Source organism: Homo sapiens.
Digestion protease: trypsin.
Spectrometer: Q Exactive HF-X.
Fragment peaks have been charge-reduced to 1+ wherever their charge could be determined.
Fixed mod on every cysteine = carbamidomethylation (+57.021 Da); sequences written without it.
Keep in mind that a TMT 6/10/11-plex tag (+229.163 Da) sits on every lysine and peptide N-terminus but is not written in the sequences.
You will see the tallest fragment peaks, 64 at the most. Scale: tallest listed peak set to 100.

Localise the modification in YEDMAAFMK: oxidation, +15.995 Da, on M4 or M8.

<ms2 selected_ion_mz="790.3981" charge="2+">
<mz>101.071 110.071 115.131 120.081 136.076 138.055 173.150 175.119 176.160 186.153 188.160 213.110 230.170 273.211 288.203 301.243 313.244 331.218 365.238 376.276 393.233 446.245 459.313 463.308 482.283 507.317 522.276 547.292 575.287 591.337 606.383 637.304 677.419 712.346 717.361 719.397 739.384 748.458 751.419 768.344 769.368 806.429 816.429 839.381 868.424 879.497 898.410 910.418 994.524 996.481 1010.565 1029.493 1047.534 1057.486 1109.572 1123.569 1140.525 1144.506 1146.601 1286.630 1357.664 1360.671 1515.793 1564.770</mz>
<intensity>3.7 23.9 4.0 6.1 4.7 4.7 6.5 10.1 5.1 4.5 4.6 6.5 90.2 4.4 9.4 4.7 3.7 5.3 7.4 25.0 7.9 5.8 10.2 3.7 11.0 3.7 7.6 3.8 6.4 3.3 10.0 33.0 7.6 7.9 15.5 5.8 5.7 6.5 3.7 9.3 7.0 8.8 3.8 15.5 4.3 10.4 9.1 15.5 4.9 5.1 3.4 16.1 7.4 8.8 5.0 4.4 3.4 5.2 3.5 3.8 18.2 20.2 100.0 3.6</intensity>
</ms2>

It sits on M8: YEDMAAFM[Oxidation]K. Checked against b4 at 768.344, b5 at 839.381 and b6 at 910.418: M8 fits, no fit for M4.

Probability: 0.99
Fragment matches:
* 120.081 = imm. F
* 136.076 = imm. Y
* 230.170 = intact tag
* 365.238 = a1
* 376.276 = y1
* 393.233 = b1
* 459.313 = y2-CH4SO
* 522.276 = b2
* 606.383 = y3-CH4SO
* 637.304 = b3
* 677.419 = y4-CH4SO
* 748.458 = y5-CH4SO
* 768.344 = b4
* 839.381 = b5
* 879.497 = y6-CH4SO
* 910.418 = b6
* 994.524 = y7-CH4SO
* 1029.493 = a7
* 1057.486 = b7
* 1123.569 = y8-CH4SO
* 1140.525 = b8-CH4SO